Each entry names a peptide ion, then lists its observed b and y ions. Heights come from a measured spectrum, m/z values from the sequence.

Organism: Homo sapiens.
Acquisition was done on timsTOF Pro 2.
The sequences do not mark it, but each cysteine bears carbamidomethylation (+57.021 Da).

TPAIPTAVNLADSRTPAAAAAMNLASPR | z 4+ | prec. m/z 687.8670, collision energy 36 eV
270.14 709 b3
359.20 558 y3
383.23 488 b4
430.24 488 y4
543.32 848 y5
652.37 616 b7
657.37 627 y6
671.35 360 y14++
751.43 279 b8
788.41 302 y7
792.92 500 y16++
859.45 465 y8
865.48 418 b9
874.47 116 b18++
945.51 256 b20++
978.56 999 b10
1103.57 267 b23++
1508.81 151 b15

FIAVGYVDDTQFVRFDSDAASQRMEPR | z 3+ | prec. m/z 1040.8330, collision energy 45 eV
272.17 999 y2
431.27 325 b4
523.26 813 y9++
624.29 128 y11++
865.45 244 b8
980.47 639 b9
1071.01 256 y18++
1345.62 267 y23++
1425.16 616 b25++
1430.67 128 y25++

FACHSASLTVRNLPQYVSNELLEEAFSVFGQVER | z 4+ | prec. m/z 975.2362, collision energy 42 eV
531.29 617 y4
588.31 123 y5
674.27 456 b6
735.38 136 y6
841.93 679 b15++
921.48 271 y8
1068.55 358 y9
1138.05 136 b20++
1139.58 148 y10
1194.59 999 b21++
1251.13 123 b22++
1380.18 259 b24++
1582.28 296 b28++

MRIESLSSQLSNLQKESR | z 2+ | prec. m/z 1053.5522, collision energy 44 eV
262.15 466 y2
519.29 400 y4
530.28 999 b4
760.43 183 y6
1289.68 183 y11
1376.71 166 y12